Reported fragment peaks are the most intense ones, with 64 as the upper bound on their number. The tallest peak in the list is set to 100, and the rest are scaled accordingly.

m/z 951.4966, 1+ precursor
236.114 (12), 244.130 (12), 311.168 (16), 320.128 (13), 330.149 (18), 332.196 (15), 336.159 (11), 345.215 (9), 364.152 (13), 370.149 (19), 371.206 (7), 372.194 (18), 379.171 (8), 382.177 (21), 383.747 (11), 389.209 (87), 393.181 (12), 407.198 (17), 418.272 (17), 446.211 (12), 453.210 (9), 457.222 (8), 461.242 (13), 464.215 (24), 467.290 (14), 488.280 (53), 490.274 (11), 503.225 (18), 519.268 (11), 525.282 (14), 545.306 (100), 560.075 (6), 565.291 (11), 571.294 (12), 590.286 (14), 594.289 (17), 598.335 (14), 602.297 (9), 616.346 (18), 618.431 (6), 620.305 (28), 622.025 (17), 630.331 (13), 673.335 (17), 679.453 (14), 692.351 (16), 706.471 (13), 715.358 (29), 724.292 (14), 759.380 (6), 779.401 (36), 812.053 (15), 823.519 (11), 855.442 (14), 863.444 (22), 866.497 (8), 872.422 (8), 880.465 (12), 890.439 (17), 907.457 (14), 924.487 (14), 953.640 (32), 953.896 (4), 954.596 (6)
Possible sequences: {"ATYAGVGANK": "99%"}
Chemical formula: C41H66N12O14 | Bonds covered: 7 of 9 | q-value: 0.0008 | Protein's organism: Homo sapiens | Stretches of unproven order: A8-K10
Peak annotations: 332.196 (y3), 336.159 (b3), 371.206 (y4-H2O), 389.209 (y4), 393.181 (int TYAG), 407.198 (b4), 446.211 (b5-H2O), 464.215 (b5), 488.280 (y5), 545.306 (y6), 602.297 (b7-H2O), 616.346 (y7), 620.305 (b7), 673.335 (b8-H2O), 779.401 (y8), 863.444 (y9-NH3), 880.465 (y9)

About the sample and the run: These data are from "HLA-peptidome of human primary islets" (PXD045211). organism=Homo sapiens. Recorded for this sample: material: pancreatic islets; clinical group: non-diabetic donor; treatment: none (untreated); extract: HLA class I-bound peptides (W6/32 immunoprecipitation). Undigested sample; no protease applied. Analysis was carried out on timsTOF SCP.